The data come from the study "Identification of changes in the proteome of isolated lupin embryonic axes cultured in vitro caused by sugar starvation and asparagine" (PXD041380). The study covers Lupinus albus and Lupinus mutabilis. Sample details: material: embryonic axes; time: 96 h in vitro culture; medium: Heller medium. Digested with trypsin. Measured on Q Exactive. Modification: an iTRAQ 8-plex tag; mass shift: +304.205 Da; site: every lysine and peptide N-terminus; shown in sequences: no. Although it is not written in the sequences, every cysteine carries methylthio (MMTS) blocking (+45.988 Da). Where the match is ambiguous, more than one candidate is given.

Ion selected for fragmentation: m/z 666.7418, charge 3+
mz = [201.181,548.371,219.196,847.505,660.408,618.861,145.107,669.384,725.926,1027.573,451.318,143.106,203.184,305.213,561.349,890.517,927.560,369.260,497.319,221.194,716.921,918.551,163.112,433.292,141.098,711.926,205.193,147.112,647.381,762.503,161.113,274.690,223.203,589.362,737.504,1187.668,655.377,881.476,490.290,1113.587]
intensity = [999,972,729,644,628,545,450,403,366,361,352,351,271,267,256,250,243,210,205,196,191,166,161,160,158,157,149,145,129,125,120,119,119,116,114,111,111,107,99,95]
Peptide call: KQQQESLPK
How sure: 99%
Other contenders: none
Molecular formula: C67[13C]21H152N23[15N]3O25 | Explained intensity: 32% | Bond coverage: 7 of 8 | Precursor neutral mass: 1997.204 Da | Residues whose order the peaks leave open: E5-S6
Assigned peaks: 451.318 y(1), 548.371 y(2), 274.690 y(2)++, 737.504 b(1), 369.260 b(1)++, 433.292 b(2)++, 497.319 b(3)++, 561.349 b(4)++, 669.384 b(6)++, 725.926 b(7)++, 716.921 b(7)-H2O++, 305.213 cleaved tag